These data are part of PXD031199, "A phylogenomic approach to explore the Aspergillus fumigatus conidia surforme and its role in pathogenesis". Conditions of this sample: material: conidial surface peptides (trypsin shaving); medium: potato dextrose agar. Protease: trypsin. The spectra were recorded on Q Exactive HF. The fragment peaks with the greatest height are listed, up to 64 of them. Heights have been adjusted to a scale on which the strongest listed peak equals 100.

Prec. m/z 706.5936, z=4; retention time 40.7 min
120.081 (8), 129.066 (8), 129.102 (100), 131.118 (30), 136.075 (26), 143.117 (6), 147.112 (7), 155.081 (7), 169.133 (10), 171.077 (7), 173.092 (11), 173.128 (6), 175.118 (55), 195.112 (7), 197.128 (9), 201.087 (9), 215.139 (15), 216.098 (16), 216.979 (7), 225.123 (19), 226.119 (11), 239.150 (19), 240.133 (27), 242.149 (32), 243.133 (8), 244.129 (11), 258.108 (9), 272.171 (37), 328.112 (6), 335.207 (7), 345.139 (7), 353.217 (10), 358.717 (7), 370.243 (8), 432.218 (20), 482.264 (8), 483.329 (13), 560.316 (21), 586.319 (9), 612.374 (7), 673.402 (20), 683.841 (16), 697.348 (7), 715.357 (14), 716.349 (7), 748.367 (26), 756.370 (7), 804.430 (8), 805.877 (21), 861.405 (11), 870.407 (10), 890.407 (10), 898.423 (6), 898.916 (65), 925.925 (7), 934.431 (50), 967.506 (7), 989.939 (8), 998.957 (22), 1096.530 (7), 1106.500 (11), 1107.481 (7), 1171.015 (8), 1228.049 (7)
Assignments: {"y14²⁺": 898.92, "y1": 175.12, "y15²⁺": 934.43, "b2": 242.15, "imm(Y)": 136.08, "y11²⁺": 748.37, "y16²⁺": 998.96, "y4": 560.32, "y12²⁺": 805.88, "y5": 673.40, "y3": 432.22, "b2-NH3": 225.12, "y10²⁺": 683.84, "int SQ": 216.10, "int LE-CO": 215.14, "b4": 483.33, "y18²⁺": 1106.50, "int EA-CO": 173.09, "y21³⁺": 861.41, "b3-NH3": 353.22, "y14-NH3²⁺": 890.41, "y13²⁺": 870.41, "int EA": 201.09, "int QE": 258.11, "y6": 804.43, "y19²⁺": 1171.02, "int AG": 129.07, "int LE": 243.13, "y16-H2O²⁺": 989.94, "b3": 370.24, "int ESQ": 345.14, "y7": 967.51, "y8": 1096.53, "y15-NH3²⁺": 925.93, "b5": 612.37}
Candidate: IQKLESQEAGEDENREYMLKQER
Reliability: high
Not ruled out: none
Formula: C117H191N35O44S; Calculated monoisotopic mass: 2822.3505 Da; Mass error: -1.8 ppm; Intensity explained: 60%; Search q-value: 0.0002; Order taken from the database: I1-Q2, S6-Q7, N14-R15, Q21-E22